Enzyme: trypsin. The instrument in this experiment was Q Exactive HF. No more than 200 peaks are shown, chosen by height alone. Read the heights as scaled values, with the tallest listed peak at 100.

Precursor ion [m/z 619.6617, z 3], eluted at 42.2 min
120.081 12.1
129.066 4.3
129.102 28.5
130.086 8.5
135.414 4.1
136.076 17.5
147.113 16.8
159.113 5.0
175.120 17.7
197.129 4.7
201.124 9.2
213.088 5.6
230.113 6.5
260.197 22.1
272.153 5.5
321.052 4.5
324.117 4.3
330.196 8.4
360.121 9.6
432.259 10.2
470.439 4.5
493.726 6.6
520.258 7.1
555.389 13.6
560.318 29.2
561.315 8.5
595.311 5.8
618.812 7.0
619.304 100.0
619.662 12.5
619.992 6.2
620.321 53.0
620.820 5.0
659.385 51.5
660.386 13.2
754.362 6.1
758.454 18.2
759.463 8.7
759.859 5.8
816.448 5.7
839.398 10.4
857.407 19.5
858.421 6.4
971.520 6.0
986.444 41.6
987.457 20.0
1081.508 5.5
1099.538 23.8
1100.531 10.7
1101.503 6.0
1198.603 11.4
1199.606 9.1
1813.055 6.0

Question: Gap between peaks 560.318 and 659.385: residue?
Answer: gap=99.067; residue=valine (V); residue mass=99.068

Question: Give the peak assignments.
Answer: 175.120 is y1 | 432.259 is y3 | 560.318 is y4 | 659.385 is y5 | 330.196 is y5^2 | 758.454 is y6 | 857.407 is b7 | 986.444 is b8 | 493.726 is b8^2 | 1099.538 is b9 | 1198.603 is b10 | 272.153 is y4-NH3^2 | 839.398 is b7-H2O | 1081.508 is b9-H2O | 201.124 is a2 | 619.662 is precursor^3 | 619.992 is precursor^3 M+1 | 660.386 is y5 M+1 | 759.463 is y6 M+1 | 1199.606 is b10 M+1

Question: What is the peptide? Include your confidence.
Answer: EVDRLEDELVVQKER
Reliability: 99%
Next best: n/a

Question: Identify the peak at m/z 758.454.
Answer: Identity of m/z 758.454: y6 - the last 6 residues (VVQKER), charge 1+.

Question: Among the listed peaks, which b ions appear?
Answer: b7, b8, b9 and b10.

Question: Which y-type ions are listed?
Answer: y1, y3, y4, y5 and y6.

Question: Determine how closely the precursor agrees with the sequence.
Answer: The calculated m/z equals 619.6619; accordingly, the error equals -0.4 ppm.